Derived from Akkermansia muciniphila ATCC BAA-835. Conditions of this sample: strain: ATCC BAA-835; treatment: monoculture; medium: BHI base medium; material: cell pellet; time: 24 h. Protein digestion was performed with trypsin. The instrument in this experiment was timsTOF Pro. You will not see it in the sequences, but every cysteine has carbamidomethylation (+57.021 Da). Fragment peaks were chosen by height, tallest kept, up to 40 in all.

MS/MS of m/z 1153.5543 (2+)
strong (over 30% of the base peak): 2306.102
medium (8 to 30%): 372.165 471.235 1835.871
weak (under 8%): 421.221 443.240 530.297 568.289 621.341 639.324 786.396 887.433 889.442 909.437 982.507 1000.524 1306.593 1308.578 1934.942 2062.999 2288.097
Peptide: GWQVPAFTLPANCQDTVVM[Oxidation]R
Reliability: 99%
Alternatives: none close
Theoretical neutral mass: 2305.0984 Da | Precursor mass error: -1.9 ppm | Species: Akkermansia muciniphila | Residues the ladder does not order: G1-W2, P10-D15, T16-V17, V18-R20
Ion assignments: 372.165 [b(3)] | 421.221 [y(3)] | 443.240 [a(4)] | 471.235 [b(4)] | 530.297 [internal-PAFTL] | 568.289 [b(5)] | 621.341 [y(5)] | 639.324 [b(6)] | 786.396 [b(7)] | 887.433 [b(8)] | 909.437 [y(16)-H2O 2+] | 982.507 [b(9)-H2O] | 1000.524 [b(9)] | 1306.593 [y(11)] | 1835.871 [y(16)] | 1934.942 [y(17)] | 2062.999 [y(18)] | 2306.102 [parent]